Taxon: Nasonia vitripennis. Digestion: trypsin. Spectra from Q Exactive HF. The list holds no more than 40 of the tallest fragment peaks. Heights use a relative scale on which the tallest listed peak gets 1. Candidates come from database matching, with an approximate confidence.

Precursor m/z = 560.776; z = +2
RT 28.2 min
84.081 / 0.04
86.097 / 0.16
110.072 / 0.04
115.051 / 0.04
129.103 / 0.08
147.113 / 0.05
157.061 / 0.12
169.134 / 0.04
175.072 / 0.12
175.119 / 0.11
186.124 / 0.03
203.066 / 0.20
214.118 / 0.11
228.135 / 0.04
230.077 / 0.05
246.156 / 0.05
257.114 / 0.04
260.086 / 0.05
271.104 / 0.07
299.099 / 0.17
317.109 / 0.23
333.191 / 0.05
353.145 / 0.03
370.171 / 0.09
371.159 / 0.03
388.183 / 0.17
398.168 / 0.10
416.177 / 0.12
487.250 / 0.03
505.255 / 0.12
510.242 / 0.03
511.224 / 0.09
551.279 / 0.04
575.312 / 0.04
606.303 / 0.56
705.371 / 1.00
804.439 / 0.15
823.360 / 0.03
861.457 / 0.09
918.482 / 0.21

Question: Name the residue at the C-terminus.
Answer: The residue is arginine (R).

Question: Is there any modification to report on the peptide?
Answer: Yes. To be listed: carbamidomethylation on C8.

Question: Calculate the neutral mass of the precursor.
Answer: 1119.537 Da. Working: subtract the proton mass 1.00728 from the m/z, then multiply by 2.

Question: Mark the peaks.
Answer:
ion	m/z
y6	705.371
y5	606.303
b4	317.109
y9	918.482
b2	203.066
a5	388.183
b4-H2O	299.099
y7	804.439
b5	416.177
a2	175.072
y4	505.255
y1	175.119
GGV internal	214.118
b5-H2O	398.168
y8	861.457
b3	260.086
y2	246.156
DGG internal	230.077
GG internal	115.051

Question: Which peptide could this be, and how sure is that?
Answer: SDGGVVTC(cam)VAR 99%